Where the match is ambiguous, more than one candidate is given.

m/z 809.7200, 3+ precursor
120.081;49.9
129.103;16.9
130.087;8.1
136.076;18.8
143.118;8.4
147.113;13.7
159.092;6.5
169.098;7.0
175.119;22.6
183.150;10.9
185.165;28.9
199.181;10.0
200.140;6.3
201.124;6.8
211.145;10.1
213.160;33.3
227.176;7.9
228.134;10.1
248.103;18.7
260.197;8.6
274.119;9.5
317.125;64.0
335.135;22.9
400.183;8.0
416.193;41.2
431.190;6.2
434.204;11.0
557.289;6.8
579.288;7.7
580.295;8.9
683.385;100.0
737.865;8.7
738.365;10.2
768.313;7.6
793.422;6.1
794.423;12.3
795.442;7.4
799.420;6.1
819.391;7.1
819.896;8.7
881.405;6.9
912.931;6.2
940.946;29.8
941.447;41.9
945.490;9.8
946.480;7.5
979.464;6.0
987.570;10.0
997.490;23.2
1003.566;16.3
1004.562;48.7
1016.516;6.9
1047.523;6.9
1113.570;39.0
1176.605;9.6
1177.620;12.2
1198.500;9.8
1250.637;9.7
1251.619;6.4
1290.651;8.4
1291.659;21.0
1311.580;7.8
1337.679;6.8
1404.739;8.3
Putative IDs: {"[Carbamyl]-GFSVIGWYHSHPAFDPNPSLR": "probable, 90%"}
Mods: carbamylation on the N-terminus
Formula: C113H155N31O30
Monoisotopic mass: 2426.1556 Da
Protein: Deubiquitinase MYSM1 (MYSM1, Q5VVJ2)
Residues: 648-668
Protein's organism: Homo sapiens
Observed mass: 2426.138 Da
Residues whose order the peaks leave open: G1-F2, G6-W7, H9-S10, A13-D15, P16-L20
Fragment ions:
120.081;49.9 (immonium F)
129.103;16.9 (unassigned)
130.087;8.1 (unassigned)
136.076;18.8 (immonium Y)
143.118;8.4 (unassigned)
147.113;13.7 (unassigned)
159.092;6.5 (immonium W)
169.098;7.0 (int(PA))
175.119;22.6 (y1+)
183.150;10.9 (unassigned)
185.165;28.9 (int(VI-CO))
199.181;10.0 (unassigned)
200.140;6.3 (unassigned)
201.124;6.8 (int(SL))
211.145;10.1 (unassigned)
213.160;33.3 (int(VI))
227.176;7.9 (unassigned)
228.134;10.1 (y4-NH3++)
248.103;18.7 (b2+)
260.197;8.6 (unassigned)
274.119;9.5 (unassigned)
317.125;64.0 (b3-H2O+)
335.135;22.9 (b3+)
400.183;8.0 (unassigned)
416.193;41.2 (b4-H2O+)
431.190;6.2 (int(PAFD))
434.204;11.0 (b4+)
557.289;6.8 (y10++)
579.288;7.7 (unassigned)
580.295;8.9 (unassigned)
683.385;100.0 (y6+)
737.865;8.7 (y13++)
738.365;10.2 (y13++ M+1)
768.313;7.6 (unassigned)
793.422;6.1 (unassigned)
794.423;12.3 (unassigned)
795.442;7.4 (unassigned)
799.420;6.1 (unassigned)
819.391;7.1 (y14++)
819.896;8.7 (y14++ M+1)
881.405;6.9 (unassigned)
912.931;6.2 (unassigned)
940.946;29.8 (y16++)
941.447;41.9 (y16++ M+1)
945.490;9.8 (unassigned)
946.480;7.5 (unassigned)
979.464;6.0 (unassigned)
987.570;10.0 (unassigned)
997.490;23.2 (y17++)
1003.566;16.3 (unassigned)
1004.562;48.7 (unassigned)
1016.516;6.9 (y9+)
1047.523;6.9 (unassigned)
1113.570;39.0 (y10+)
1176.605;9.6 (unassigned)
1177.620;12.2 (unassigned)
1198.500;9.8 (unassigned)
1250.637;9.7 (y11+)
1251.619;6.4 (unassigned)
1290.651;8.4 (unassigned)
1291.659;21.0 (unassigned)
1311.580;7.8 (unassigned)
1337.679;6.8 (unassigned)
1404.739;8.3 (unassigned)

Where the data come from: Taxon: Homo sapiens. The sample: run type: fraction series; strain: HEK293; material: cells; dose: 250 µg peptide; fraction: 05. Enzymatic digestion was performed using trypsin. MS/MS fragmentation: HCD.